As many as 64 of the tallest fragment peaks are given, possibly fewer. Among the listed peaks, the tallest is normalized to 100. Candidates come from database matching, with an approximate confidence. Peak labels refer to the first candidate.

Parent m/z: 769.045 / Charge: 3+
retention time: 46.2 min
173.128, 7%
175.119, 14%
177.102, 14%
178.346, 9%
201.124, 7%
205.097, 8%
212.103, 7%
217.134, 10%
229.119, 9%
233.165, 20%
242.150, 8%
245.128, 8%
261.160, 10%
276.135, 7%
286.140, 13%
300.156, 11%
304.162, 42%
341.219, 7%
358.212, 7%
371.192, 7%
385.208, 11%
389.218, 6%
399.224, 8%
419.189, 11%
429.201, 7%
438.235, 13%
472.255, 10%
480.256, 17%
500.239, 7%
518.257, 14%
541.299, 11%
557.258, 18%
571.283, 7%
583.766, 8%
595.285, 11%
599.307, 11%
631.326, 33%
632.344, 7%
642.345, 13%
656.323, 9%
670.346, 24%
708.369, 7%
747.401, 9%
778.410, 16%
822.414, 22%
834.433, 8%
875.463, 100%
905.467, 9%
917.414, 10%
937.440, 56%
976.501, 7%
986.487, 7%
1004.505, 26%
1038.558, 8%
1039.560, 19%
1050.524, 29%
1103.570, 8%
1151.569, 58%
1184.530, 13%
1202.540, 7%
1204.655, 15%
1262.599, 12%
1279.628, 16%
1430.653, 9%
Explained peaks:
175.12  y1
304.16  y2
419.19  y3
518.26  y4
778.41  y6
875.46  y7
438.24  y7^2
1004.51  y8
1103.57  y9
205.10  b2
917.41  b10
1202.54  b13
1430.65  b15
986.49  y8-H2O
1184.53  b13-H2O
177.10  a2
286.14  internal PST
358.21  internal PFL
385.21  internal PSTV
Match: GFSISSHGSGPSTVEPFLVDER, fairly confident
Intensity explained: 36%
Cleavages seen: 10 of 21
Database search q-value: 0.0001
Observed mass: 2304.113 Da
Stretches of unproven order: G1-F2, S3-G10, P11-T13, F17-L18

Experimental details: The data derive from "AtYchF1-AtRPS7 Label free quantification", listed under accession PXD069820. Sampled organism(s): Arabidopsis thaliana. Sample conditions: material: whole seedlings; time: 11 days old. The protein sample was treated with trypsin for digestion. Which instrument and fragmentation? Orbitrap Fusion Lumos and HCD.